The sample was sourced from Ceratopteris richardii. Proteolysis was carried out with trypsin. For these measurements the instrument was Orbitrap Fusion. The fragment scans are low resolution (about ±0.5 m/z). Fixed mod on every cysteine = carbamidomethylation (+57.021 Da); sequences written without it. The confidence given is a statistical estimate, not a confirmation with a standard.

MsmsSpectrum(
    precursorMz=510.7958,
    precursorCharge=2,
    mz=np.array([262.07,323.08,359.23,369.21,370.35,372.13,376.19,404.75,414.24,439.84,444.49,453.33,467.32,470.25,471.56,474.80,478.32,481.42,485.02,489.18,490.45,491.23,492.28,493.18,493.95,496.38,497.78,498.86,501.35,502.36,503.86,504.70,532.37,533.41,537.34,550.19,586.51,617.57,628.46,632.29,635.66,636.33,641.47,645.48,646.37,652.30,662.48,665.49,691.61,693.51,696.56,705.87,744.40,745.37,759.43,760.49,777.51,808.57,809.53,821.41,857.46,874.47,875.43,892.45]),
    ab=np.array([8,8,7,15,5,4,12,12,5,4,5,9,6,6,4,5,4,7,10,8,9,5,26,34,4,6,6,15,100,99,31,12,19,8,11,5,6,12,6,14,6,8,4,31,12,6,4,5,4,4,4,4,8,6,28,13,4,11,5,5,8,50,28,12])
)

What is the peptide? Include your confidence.
RLVYLNDK, confident, 99%

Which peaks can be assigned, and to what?
262.07 [y2+]; 376.19 [y3+]; 489.18 [y4+]; 652.30 [y5+]; 369.21 [b3+]; 532.37 [b4+]; 645.48 [b5+]; 759.43 [b6+]; 874.47 [b7+]; 359.23 [y3-NH3+]; 628.46 [b5-NH3+]; 857.46 [b7-NH3+]; 501.35 [precursor-H2O++]; 370.35 [b3+ iso1]; 533.41 [b4+ iso1]; 646.37 [b5+ iso1]; 760.49 [b6+ iso1]; 875.43 [b7+ iso1]

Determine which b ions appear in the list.
b3, b4, b5, b6 and b7.

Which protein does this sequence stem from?
Ferredoxin--NADP reductase, chloroplastic (KP509_32G074200, A0A8T2QW06), residues 181 to 188.

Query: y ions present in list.
y2, y3, y4 and y5.